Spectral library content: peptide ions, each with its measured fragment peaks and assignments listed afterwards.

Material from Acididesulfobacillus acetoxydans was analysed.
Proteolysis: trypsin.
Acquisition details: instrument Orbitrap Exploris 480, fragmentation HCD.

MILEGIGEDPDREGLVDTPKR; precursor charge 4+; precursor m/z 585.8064
[
[104.054:29] (imm M)
[110.072:28]
[120.081:53]
[129.103:50]
[136.076:52]
[143.119:29]
[147.114:17]
[171.114:11]
[172.116:21]
[173.129:28]
[175.120:18] (y1)
[201.124:28]
[209.105:12]
[215.140:24]
[217.138:100] (a2)
[218.149:12]
[235.110:14]
[243.134:24]
[245.134:34] (b2)
[263.105:13]
[300.158:16] (y5-NH3^2)
[308.137:13]
[334.125:15]
[358.216:13] (b3)
[447.234:27]
[461.590:12] (y12^3)
[485.277:24]
[501.321:23] (y4)
[502.775:18]
[518.269:36]
[525.280:53]
[548.962:12]
[576.340:62]
[577.333:23] (y10-NH3^2)
[579.296:17]
[588.812:11]
[589.305:59]
[616.347:14] (y5)
[618.651:13] (y17^3)
[643.355:11] (y11^2)
[645.354:21]
[661.997:12]
[662.268:18]
[678.359:14]
[691.876:75] (y12^2)
[699.384:12]
[718.892:41]
[724.365:13]
[725.378:14]
[736.380:45]
[749.384:27] (y13^2)
[779.412:13]
[787.421:12]
[796.439:32]
[823.409:48]
[838.451:16]
[842.426:98] (y15^2)
[867.481:18]
[908.455:13]
[927.477:72] (y17^2)
[970.479:53]
[983.499:14] (y18-NH3^2)
[992.001:15] (y18^2)
[1071.529:12]
]
Match probability: 99%

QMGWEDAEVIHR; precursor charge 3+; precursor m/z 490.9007
[
[101.072:13] (a1)
[102.056:42] (imm E)
[104.054:23] (imm M)
[115.088:12]
[120.081:55]
[129.103:46]
[130.066:19]
[132.081:24]
[136.076:54]
[145.098:20]
[159.093:46] (imm W)
[167.083:56]
[175.120:54] (y1)
[184.109:25]
[187.090:22]
[191.119:11]
[201.088:11] (internal AE)
[207.115:17]
[213.137:10] (y3^2)
[215.086:11]
[216.114:33] (internal GW-CO)
[232.113:12] (a2)
[243.082:15] (b2-NH3)
[244.109:47] (internal GW)
[249.161:27]
[262.671:16] (y4^2)
[263.090:25]
[312.179:62] (y2)
[362.712:16] (y6^2)
[374.214:43]
[377.134:26]
[378.136:36]
[420.223:13] (y7^2)
[425.265:100] (y3)
[458.187:30]
[475.740:36] (y8-H2O^2)
[484.748:21] (y8^2)
[486.186:20] (b4-NH3)
[495.805:11]
[524.333:83] (y4)
[534.270:15]
[549.285:14]
[579.327:15]
[606.297:14] (y10^2)
[614.248:14] (b5-H2O)
[635.369:12] (y5-H2O)
[650.369:20]
[653.376:60] (y5)
[705.371:36]
[724.409:47] (y6)
[729.269:41] (b6-H2O)
[734.442:21]
[735.441:28]
[747.419:42]
[762.385:18]
[800.305:14] (b7-H2O)
[802.483:12]
[833.499:15]
[834.511:23]
[835.502:12]
[839.438:45] (y7)
[852.449:30]
[929.347:23] (b8-H2O)
[968.484:40] (y8)
]
Match probability: 99%